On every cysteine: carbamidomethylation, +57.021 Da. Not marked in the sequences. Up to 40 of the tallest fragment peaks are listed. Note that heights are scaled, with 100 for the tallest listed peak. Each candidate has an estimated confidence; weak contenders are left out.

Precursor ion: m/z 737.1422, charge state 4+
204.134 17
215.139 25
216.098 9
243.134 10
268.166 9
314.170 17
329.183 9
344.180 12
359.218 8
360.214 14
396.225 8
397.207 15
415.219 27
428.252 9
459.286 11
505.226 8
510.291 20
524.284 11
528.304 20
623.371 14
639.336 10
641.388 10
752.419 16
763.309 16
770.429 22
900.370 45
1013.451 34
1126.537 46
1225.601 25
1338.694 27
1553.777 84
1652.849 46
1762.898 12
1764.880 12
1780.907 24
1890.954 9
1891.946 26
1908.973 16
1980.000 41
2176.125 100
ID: TIEAILEPVAQQVSQLVILHEEGEDGK [confident]
Elemental formula: C129H213N33O45; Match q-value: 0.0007; Protein: Vinculin (NEMVEDRAFT_v1g245872, A7SKI3); Position in protein: 8-34; Measured neutral mass: 2944.540 Da; Order not fixed by the main ion series: T1-I2, P8-V9, S14-Q15, G23-D25, G26-K27
Labelled peaks:
204.134 17 y_2
215.139 25 b_2
216.098 9 internal-SQ
243.134 10 internal-IE
268.166 9 internal-PVA
314.170 17 internal-IEA
329.183 9 internal-SQL
344.180 12 b_3
359.218 8 unknown
360.214 14 unknown
396.225 8 internal-PVAQ
397.207 15 b_4-H2O
415.219 27 b_4
428.252 9 internal-VSQL
459.286 11 unknown
505.226 8 y_5
510.291 20 b_5-H2O
524.284 11 internal-PVAQQ
528.304 20 b_5
623.371 14 b_6-H2O
639.336 10 unknown
641.388 10 b_6
752.419 16 b_7-H2O
763.309 16 y_7
770.429 22 b_7
900.370 45 y_8
1013.451 34 y_9
1126.537 46 y_10
1225.601 25 y_11
1338.694 27 y_12
1553.777 84 y_14
1652.849 46 y_15
1762.898 12 y_16-H2O
1764.880 12 unknown
1780.907 24 y_16
1890.954 9 y_17-H2O
1891.946 26 y_17-NH3
1908.973 16 y_17
1980.000 41 y_18
2176.125 100 y_20

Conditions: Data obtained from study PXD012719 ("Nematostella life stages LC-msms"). The sample was taken from Nematostella vectensis. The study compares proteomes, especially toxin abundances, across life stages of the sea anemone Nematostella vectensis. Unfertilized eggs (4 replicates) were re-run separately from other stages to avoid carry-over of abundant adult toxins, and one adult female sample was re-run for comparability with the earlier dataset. The proteins underwent trypsin digestion. The data come from Q Exactive. The peak lists were processed by MaxQuant, which moves fragments of known charge to their 1+ m/z.